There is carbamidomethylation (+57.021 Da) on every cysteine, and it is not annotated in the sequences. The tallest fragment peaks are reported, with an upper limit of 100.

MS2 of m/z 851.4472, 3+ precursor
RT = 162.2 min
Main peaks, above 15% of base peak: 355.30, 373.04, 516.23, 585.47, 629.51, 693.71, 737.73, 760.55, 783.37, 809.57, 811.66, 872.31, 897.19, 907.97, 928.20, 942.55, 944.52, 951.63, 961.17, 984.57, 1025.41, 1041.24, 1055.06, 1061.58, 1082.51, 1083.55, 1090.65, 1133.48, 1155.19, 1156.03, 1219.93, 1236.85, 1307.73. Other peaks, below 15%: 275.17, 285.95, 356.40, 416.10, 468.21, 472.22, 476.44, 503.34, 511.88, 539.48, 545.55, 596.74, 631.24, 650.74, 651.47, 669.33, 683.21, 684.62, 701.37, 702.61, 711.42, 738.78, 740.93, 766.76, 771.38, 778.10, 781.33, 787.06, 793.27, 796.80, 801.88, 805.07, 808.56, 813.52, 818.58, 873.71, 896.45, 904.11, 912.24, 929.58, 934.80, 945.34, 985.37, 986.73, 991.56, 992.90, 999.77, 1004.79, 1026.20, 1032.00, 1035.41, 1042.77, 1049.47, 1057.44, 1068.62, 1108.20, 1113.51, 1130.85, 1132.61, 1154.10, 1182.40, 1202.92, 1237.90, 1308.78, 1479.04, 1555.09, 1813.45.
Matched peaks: b(18)++ at 1090.65, b(17)++ at 1041.24, b(16)++ at 984.57, y(3)-H2O at 355.30, b(8) at 944.52, y(19)++ at 1156.03, b(19)++ at 1155.19, y(7) at 783.37, y(15)++ at 897.19, y(5) or b(10)-H2O++ at 585.47, b(6) at 760.55, y(3) at 373.04, y(6) at 684.62, y(13)++ at 805.07, y(4) at 472.22, y(17)++ at 1035.41, y(3)-H2O iso1 at 356.40, b(17)-H2O++ at 1032.00, b(8) iso1 at 945.34, b(5) at 631.24, y(10) at 1202.92
Putative IDs:
  LEQLFELADQYQYQVVLVEPK	almost certain, 99%
Mass error: -0.5 ppm
Intensity explained: 30%
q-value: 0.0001
Protein's organism: Bos taurus
Order taken from the database: L1-E2, Q3-L4, L7-A8, D9-Y11, Q12-Q14, P20-K21

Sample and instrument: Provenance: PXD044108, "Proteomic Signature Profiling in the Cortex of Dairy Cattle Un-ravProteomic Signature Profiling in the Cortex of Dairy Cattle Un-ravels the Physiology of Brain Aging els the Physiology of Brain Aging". Species sampled: Bos taurus. The sample: material: brain cortex; health: healthy; treatment: aged (16-24 years). The protease here was trypsin. Fragmentation was carried out by CID, with LTQ Orbitrap as the instrument. Fragments were measured at unit resolution, so match them within 0.5 m/z.